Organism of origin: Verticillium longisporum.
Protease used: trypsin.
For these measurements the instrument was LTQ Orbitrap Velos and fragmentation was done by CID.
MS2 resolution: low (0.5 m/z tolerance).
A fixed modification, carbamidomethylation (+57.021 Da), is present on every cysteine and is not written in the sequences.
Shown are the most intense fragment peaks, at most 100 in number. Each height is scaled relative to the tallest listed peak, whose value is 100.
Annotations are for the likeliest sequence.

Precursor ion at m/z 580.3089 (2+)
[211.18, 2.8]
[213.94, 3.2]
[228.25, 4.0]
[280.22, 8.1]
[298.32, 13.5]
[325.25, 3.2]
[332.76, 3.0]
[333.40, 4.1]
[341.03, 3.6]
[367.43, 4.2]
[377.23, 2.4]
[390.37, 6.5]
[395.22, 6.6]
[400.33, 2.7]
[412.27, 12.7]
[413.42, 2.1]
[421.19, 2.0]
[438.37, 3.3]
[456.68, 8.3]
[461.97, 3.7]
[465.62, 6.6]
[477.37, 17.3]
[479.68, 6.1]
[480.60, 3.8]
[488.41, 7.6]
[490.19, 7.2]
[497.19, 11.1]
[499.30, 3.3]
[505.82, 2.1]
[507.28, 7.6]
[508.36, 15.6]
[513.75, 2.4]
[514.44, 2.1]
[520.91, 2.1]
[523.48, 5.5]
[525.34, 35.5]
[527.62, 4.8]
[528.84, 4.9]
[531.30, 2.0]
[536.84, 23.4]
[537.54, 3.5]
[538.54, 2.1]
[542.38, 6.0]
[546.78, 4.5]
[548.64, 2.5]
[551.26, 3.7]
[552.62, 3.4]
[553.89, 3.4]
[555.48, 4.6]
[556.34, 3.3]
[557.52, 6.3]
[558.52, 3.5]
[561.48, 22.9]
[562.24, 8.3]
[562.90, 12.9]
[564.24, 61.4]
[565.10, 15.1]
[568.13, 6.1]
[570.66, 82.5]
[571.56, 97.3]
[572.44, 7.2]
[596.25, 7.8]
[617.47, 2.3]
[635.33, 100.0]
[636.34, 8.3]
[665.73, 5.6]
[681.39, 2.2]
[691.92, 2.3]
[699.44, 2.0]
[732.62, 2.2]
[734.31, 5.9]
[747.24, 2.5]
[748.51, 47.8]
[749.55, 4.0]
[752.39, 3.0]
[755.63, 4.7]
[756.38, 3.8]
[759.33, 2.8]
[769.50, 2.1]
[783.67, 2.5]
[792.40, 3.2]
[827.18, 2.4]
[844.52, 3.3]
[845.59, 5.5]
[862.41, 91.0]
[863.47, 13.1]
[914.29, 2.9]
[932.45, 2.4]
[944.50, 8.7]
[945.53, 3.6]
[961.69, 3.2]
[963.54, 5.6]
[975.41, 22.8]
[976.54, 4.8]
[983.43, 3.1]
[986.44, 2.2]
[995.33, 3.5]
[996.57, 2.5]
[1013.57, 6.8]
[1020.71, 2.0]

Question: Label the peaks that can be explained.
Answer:
390.37: y3 +GWK
477.37: y4 +S
564.24: y5 +S
635.33: y6 +A
748.51: y7 +L
862.41: y8 +N
975.41: y9 +I
536.84: y10(2+) +P
298.32: b3 +SPI
412.27: b4 +N
525.34: b5 +L
596.25: b6 +A
1013.57: b10
844.52: y8-H2O
280.22: b3-H2O
395.22: b4-NH3
507.28: b5-H2O
508.36: b5-NH3
752.39: b8-H2O
571.56: precursor-H2O(2+)
413.42: b4 isotope
565.10: y5 isotope
636.34: y6 isotope
749.55: y7 isotope
863.47: y8 isotope
976.54: y9 isotope

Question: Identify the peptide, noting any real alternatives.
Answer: SPINLASSGWK
Conf.: 0.99